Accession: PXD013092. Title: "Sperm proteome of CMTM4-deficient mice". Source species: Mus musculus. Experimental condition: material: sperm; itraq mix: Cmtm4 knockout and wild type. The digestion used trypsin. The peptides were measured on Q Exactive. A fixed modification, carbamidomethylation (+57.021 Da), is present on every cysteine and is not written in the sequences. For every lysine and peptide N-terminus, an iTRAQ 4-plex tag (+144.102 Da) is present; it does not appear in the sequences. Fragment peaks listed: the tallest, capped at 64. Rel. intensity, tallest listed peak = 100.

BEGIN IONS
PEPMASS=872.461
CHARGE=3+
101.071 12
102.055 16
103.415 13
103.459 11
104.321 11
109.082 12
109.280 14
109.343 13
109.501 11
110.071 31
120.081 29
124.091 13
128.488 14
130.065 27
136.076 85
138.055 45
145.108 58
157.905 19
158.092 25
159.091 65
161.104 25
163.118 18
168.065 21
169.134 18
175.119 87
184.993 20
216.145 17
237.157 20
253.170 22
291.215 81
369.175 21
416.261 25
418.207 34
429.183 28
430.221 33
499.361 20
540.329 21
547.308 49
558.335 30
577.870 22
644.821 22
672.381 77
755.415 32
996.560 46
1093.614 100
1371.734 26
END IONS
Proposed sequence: NVSINTVTYEWAPPVQNQALAR
Est. probability: 60%
What each peak is:
m/z 101.071: imm. Q
m/z 102.055: imm. E
m/z 136.076: imm. Y
m/z 145.108: intact tag
m/z 158.092: y1-NH3+
m/z 159.091: imm. W
m/z 175.119: y1+
m/z 540.329: b4-H2O+
m/z 547.308: y10++
m/z 558.335: b4+
m/z 672.381: b5+
m/z 755.415: b6-H2O+
m/z 996.560: y9+
m/z 1093.614: y10+